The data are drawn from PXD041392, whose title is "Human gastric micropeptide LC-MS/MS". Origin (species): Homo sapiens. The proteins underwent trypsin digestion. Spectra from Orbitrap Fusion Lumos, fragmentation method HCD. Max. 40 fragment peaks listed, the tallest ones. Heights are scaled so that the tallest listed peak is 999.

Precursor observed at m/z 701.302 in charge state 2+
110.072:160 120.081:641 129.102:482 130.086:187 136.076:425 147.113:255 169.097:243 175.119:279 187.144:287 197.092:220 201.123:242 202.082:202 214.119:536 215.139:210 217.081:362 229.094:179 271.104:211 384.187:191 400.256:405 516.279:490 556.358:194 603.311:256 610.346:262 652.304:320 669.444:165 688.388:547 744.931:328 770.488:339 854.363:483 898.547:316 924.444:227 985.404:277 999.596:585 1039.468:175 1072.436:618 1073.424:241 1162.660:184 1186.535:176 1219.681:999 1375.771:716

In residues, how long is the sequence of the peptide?
Peptide length = 12 residues.

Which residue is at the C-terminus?
R, that is, arginine.

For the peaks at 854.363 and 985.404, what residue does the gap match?
A residue mass of 131.040, that of methionine (M), matches the observed gap of 131.041.

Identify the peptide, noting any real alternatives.
TDISMSDFENSR
Confidence in the match: very strong

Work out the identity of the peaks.
imm F = 120.08, y9 = 1072.44, y7 = 854.36, b2 = 217.08, y5 = 652.30, y1 = 175.12, y8 = 985.40
Probably mixed in: VNNSSLIGVGYTQTLRPGVK (3+), giving y1 = 147.11, b2 = 214.12, y4 = 400.26, y5 = 556.36, y6 = 669.44, y7 = 770.49, y8 = 898.55, y9 = 999.60, y10 = 1162.66, y11 = 1219.68, y13 = 1375.77